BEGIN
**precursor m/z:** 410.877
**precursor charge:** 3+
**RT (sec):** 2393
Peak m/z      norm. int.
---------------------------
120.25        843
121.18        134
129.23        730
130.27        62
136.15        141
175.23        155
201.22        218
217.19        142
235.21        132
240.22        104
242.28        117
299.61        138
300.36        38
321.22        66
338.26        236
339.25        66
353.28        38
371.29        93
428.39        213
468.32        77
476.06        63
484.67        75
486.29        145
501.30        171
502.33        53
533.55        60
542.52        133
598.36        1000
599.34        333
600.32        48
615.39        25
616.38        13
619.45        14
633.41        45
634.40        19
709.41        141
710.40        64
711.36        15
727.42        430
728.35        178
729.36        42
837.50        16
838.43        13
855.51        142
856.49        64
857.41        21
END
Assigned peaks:
598.36  y4+
120.25  imm. F
727.42  y5+
599.34  y4+ 13C
338.26  y2+
428.39  y6++
728.35  y5+ 13C
501.30  y3+
175.23  y1+
486.29  b4-H2O+
855.51  y6+
709.41  y5-H2O+
136.15  imm. Y
299.61  y4++
542.52  y8++
235.21  a2+
321.22  y2-NH3+
856.49  y6+ 13C
502.33  y3+ 13C
633.41  b5+
615.39  b5-H2O+
634.40  b5+ 13C
Peptide: FDLKEPYYR - 99%
PTMs: none | Intensity explained: 68% | Bonds covered: 7 of 8 | Precursor neutral mass: 1229.609 Da | Order not shown by the fragments: D2-L3

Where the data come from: Source organism: Arabidopsis thaliana. Affinity purification-mass spectrometry was used to identify proteins interacting with the Arabidopsis histone H3K4 methyltransferase SDG2 and the COMPASS-like subunit S2Lb. Immunoprecipitates from myc-SDG2 and S2Lb-GFP expressing seedlings were compared with wild-type seedling controls across biological replicates. Sample details: material: seedlings; time: 10 days old. Digestion enzyme: trypsin. MS used: Orbitrap Fusion. Expect fragment mass errors of up to 0.5 m/z.